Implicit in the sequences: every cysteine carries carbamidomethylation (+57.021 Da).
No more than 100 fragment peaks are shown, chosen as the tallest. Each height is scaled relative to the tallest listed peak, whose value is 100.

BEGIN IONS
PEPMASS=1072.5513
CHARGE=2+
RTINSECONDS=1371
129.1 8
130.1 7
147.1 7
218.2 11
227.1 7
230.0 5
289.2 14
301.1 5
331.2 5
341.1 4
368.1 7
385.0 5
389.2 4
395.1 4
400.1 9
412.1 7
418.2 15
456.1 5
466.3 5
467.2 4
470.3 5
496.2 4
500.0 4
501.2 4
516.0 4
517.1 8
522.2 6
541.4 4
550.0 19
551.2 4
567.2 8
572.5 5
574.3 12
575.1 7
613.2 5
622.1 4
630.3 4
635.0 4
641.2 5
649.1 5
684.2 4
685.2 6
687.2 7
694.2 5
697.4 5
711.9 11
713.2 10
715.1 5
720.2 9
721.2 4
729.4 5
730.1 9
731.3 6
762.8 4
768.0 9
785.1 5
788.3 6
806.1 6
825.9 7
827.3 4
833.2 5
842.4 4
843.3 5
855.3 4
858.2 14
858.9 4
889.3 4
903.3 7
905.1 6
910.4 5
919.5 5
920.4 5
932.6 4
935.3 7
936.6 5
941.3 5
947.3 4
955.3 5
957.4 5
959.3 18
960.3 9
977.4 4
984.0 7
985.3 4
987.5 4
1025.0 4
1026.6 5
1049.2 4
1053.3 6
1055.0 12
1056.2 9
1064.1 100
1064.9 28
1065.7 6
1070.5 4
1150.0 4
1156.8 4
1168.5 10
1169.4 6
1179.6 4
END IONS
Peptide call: QTTVHYLNLDGNTLGVEAAK
Confidence in the match: confident, 99%
Next best: none
Mods: none
Calculated mass: 2143.0909 Da
Share of listed intensity explained: 26%
Bond coverage: 15 of 19
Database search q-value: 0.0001
Observed mass: 2143.088 Da
Assigned peaks: 147.1 -> y1, 218.2 -> y2, 289.2 -> y3, 418.2 -> y4, 517.1 -> y5, 574.3 -> y6, 788.3 -> y8, 959.3 -> y10, 858.2 -> y16²⁺, 230.0 -> b2, 331.2 -> b3, 567.2 -> b5, 843.3 -> b7, 957.4 -> b8, 1070.5 -> b9, 129.1 -> y1-H2O, 400.1 -> y4-H2O, 412.1 -> b4-H2O, 713.2 -> b6-NH3, 1168.5 -> b10-NH3, 960.3 -> y10+i, 1169.4 -> b10-NH3+i

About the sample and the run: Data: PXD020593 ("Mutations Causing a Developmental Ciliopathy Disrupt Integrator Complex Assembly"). Species listed for the study: Drosophila melanogaster and Homo sapiens. Experimental condition: strain: S2. The enzyme used for digestion was trypsin. Instrument | Orbitrap Fusion. Fragment masses are of low resolution, good to about 0.5 m/z.